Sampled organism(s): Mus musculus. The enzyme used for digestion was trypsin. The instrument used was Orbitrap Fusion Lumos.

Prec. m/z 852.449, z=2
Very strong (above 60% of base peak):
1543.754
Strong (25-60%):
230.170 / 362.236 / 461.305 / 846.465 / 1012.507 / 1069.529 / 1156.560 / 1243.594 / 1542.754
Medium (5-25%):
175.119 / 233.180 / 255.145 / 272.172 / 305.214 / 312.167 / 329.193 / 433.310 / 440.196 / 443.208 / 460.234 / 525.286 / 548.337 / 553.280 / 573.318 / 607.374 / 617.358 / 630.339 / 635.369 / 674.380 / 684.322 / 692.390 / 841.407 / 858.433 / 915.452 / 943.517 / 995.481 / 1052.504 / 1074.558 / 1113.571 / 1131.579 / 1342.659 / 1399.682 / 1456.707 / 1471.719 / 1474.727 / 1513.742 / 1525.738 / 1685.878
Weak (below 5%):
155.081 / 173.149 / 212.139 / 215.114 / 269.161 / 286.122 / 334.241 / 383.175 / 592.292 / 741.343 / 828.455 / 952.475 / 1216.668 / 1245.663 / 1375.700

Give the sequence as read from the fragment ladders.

Precursor (2+) at m/z 852.449: neutral mass 1702.883 Da.

y series, C-terminal end first, starting from the mass of water plus a proton (19.018):
y1 175.119: +156.101 = R
y2 272.172: +97.053 = P
y3 329.193: +57.021 = G
y4 460.234: +131.041 = M
y5 573.318: +113.084 = L/I
y6 630.339: +57.021 = G
y8 858.433: +228.094 = maybe D + L/I, or E + V, or M + P, or N + N; order not shown
y9 915.452: +57.019 = G
y10 1012.507: +97.055 = P
y11 1069.529: +57.022 = G
y12 1156.560: +87.031 = S
y13 1243.594: +87.034 = S
y14 1342.659: +99.065 = V
MH+ minus the last y ion: 361.23 = G with the terminal +304.21

b ladder, starting at 1.007 for a proton, read from the N-terminus:
b1 362.236: +361.229 = G with the terminal +304.21
b2 461.305: +99.069 = V
b3 548.337: +87.032 = S
b4 635.369: +87.032 = S
b5 692.390: +57.021 = G
b7 846.465: +154.075 = maybe G + P; order not shown
b8 943.517: +97.052 = P
b9 1074.558: +131.041 = M
b10 1131.579: +57.021 = G
b12 1375.700: +244.121 = maybe F + P, or L/I + M; order not shown
What is left from the last b ion to MH+ less water: 310.18 = unidentified residues

The match is the peptide [+304.2071]-GVSSGPGPMGLMGPR. Its calculated mass is 1702.882 Da. The ladders do not distinguish L from I.

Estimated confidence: 0.99
Ions assigned: [(155.081, "internal GP"), (175.119, "y(1)"), (255.145, "y(2)-NH3"), (272.172, "y(2)"), (286.122, "internal GPM"), (305.214, "whole tag"), (312.167, "y(3)-NH3"), (329.193, "y(3)"), (334.241, "a(1)"), (362.236, "b(1)"), (383.175, "internal PGPM"), (433.310, "a(2)"), (440.196, "internal PGPMG"), (443.208, "y(4)-NH3"), (460.234, "y(4)"), (461.305, "b(2)"), (548.337, "b(3)"), (553.280, "internal PGPMGL"), (573.318, "y(5)"), (607.374, "a(4)"), (617.358, "b(4)-H2O"), (630.339, "y(6)"), (635.369, "b(4)"), (674.380, "b(5)-H2O"), (692.390, "b(5)"), (828.455, "b(7)-H2O"), (841.407, "y(8)-NH3"), (846.465, "b(7)"), (858.433, "y(8)"), (915.452, "y(9)"), (943.517, "b(8)"), (995.481, "y(10)-NH3"), (1012.507, "y(10)"), (1052.504, "y(11)-NH3"), (1069.529, "y(11)"), (1074.558, "b(9)"), (1113.571, "b(10)-H2O"), (1131.579, "b(10)"), (1156.560, "y(12)"), (1243.594, "y(13)"), (1342.659, "y(14)"), (1375.700, "b(12)")]